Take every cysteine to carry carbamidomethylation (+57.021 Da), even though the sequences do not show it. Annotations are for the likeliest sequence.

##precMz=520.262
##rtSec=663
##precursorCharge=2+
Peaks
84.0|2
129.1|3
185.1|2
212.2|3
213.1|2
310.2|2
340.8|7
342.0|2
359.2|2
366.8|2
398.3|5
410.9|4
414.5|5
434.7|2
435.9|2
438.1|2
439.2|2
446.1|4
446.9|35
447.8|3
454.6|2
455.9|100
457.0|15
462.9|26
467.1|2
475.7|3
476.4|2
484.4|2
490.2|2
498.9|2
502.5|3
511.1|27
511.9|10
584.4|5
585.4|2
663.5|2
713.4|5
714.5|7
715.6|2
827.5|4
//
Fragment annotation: 185.1 (a2); 359.2 (y3); 414.5 (y7++); 462.9 (y8++); 511.1 (precursor-H2O++); 713.4 (y6); 827.5 (y7)
Peptide: DPNEKPPSR, high, 99%
Elemental formula: C43H70N14O16
Theoretical neutral mass: 1038.5094 Da
Intensity explained: 23%
Backbone bonds with an ion: 4 of 8
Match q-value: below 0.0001
Protein: Transmembrane protein (TGME49_200310, A0A125YGK0)
Taxon: Toxoplasma gondii
Precursor neutral mass: 1038.509 Da
Stretches of unproven order: E4-P6, P7-R9

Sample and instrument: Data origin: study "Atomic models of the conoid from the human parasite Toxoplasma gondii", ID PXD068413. Sample origin: Toxoplasma gondii. Enzyme used for proteolysis: trypsin. For these measurements the instrument was Orbitrap Eclipse. Low-resolution MS/MS; allow 0.5 m/z on fragment masses.